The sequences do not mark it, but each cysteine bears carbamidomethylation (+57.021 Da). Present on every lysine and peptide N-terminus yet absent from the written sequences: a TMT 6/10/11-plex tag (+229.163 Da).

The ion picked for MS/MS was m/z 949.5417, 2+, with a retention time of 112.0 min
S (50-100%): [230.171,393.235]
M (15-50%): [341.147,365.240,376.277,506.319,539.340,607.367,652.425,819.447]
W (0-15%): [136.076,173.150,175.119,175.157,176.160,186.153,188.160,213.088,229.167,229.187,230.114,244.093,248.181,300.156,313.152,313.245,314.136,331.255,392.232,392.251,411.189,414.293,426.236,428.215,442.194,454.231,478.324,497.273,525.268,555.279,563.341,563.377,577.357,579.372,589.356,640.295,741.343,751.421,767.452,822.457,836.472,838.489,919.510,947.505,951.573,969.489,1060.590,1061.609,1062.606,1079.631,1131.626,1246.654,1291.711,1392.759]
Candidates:
  YITPDQLADLYK: confident, 99%
Calculated mass: 1897.0603 Da; Precursor error: +4.5 ppm; Share of listed intensity explained: 87%; Bonds covered: 10 of 11; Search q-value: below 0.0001
Ion assignments: Y immonium 136.076; internal-PD 213.088; whole tag 230.171; internal-DQ 244.093; internal-LAD 300.156; internal-TPD 314.136; internal-PDQ 341.147; a1 365.240; y1 376.277; b1 393.235; internal-DQLA 428.215; internal-TPDQ 442.194; internal-PDQL 454.231; a2 478.324; b2 506.319; internal-PDQLA 525.268; y2 539.340; a3 579.372; b3-18 589.356; b3 607.367; internal-PDQLAD 640.295; y3 652.425; y4 767.452; b5 819.447; y5 838.489; a6 919.510; b6 947.505; y6 951.573; b7 1060.590; y7-17 1062.606; y7 1079.631; b8 1131.626; b9 1246.654; y9 1291.711; y10 1392.759

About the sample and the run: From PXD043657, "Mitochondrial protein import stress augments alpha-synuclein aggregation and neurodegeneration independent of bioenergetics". Species sampled: Mus musculus. Experimental condition: material: spinal cord, Triton X-100 insoluble fraction; extract: 0.5% Triton X-100 insoluble fraction. The enzyme used for digestion was trypsin. The instrument was Orbitrap Fusion Lumos.